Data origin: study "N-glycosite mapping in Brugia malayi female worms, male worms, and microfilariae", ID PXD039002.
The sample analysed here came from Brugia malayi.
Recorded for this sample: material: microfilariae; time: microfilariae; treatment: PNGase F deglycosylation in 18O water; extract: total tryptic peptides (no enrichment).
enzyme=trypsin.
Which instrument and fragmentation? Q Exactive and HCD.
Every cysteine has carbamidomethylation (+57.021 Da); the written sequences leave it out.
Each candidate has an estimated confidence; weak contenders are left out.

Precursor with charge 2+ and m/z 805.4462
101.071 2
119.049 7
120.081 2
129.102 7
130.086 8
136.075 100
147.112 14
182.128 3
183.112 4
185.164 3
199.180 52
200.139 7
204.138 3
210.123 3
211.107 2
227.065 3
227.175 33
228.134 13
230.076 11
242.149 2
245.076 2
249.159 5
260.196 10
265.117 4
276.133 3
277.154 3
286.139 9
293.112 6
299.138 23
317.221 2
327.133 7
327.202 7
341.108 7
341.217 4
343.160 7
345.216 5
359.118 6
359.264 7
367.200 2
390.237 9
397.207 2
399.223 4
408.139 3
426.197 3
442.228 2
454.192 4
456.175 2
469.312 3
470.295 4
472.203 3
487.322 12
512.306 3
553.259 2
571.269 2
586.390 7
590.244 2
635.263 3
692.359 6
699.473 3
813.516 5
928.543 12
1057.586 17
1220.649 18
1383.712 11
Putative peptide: LLYYEDNLVQVIK (confidence 99%)
Calculated monoisotopic mass: 1608.8763 Da
Error: +1.0 ppm
Explained intensity: 87%
Cleavages seen: 11 of 12
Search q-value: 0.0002
Measured neutral mass: 1608.878 Da
Order not fixed by the main ion series: none
Fragment assignments:
101.071 2 immonium Q
119.049 7 ?
120.081 2 ?
129.102 7 y1-H2O
130.086 8 y1-NH3
136.075 100 immonium Y
147.112 14 y1
182.128 3 ?
183.112 4 ?
185.164 3 ?
199.180 52 a2
200.139 7 int(NL-CO)
204.138 3 ?
210.123 3 ?
211.107 2 ?
227.065 3 int(ED-H2O)
227.175 33 b2
228.134 13 int(NL)
230.076 11 int(DN)
242.149 2 ?
245.076 2 int(ED)
249.159 5 int(LY-CO)
260.196 10 y2
265.117 4 int(YE-CO)
276.133 3 ?
277.154 3 int(LY)
286.139 9 ?
293.112 6 int(YE)
299.138 23 int(YY-CO)
317.221 2 ?
327.133 7 int(YY)
327.202 7 int(NLV)
341.108 7 int(EDN-H2O)
341.217 4 int(LVQ)
343.160 7 int(DNL)
345.216 5 ?
359.118 6 int(EDN)
359.264 7 y3
367.200 2 ?
390.237 9 b3
397.207 2 ?
399.223 4 ?
408.139 3 int(YED)
426.197 3 ?
442.228 2 int(DNLV)
454.192 4 ?
456.175 2 int(YYE)
469.312 3 y4-H2O
470.295 4 y4-NH3
472.203 3 int(EDNL)
487.322 12 y4
512.306 3 ?
553.259 2 ?
571.269 2 ?
586.390 7 y5
590.244 2 ?
635.263 3 ?
692.359 6 y11(2+)
699.473 3 y6
813.516 5 y7
928.543 12 y8
1057.586 17 y9
1220.649 18 y10
1383.712 11 y11